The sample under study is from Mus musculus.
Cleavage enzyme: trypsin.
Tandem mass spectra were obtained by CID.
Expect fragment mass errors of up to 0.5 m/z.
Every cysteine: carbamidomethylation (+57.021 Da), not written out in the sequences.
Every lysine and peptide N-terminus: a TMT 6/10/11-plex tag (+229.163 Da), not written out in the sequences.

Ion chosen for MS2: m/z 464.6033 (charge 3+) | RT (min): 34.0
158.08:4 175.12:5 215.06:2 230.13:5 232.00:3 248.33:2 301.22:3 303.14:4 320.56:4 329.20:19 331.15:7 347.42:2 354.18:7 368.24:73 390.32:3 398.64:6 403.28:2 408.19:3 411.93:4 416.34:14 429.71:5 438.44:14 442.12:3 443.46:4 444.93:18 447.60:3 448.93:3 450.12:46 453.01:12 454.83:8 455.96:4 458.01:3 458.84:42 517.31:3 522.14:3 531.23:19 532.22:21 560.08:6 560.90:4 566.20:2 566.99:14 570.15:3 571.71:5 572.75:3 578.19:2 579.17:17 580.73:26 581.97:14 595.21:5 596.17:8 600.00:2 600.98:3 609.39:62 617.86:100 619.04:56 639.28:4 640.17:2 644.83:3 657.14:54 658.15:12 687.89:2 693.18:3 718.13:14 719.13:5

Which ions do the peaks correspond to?
175.12 -> y1 | 232.00 -> y2 | 331.15 -> y3 | 657.14 -> y6 | 532.22 -> y9²⁺ | 416.34 -> b2 | 579.17 -> b3 | 368.24 -> b4²⁺ | 531.23 -> b7²⁺ | 580.73 -> b8²⁺ | 609.39 -> b9²⁺ | 329.20 -> b1 or y6²⁺ | 658.15 -> y6 13C

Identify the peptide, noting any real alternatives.
VSYRPTQVGR [99%]

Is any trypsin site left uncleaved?
No.

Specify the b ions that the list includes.
b2, b3, b4, b7, b8 and b9.

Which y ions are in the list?
y1, y2, y3, y6 and y9.

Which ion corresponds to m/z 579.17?
The ion b3 accounts for m/z 579.17: the first 3 residues (VSY), charge 1+.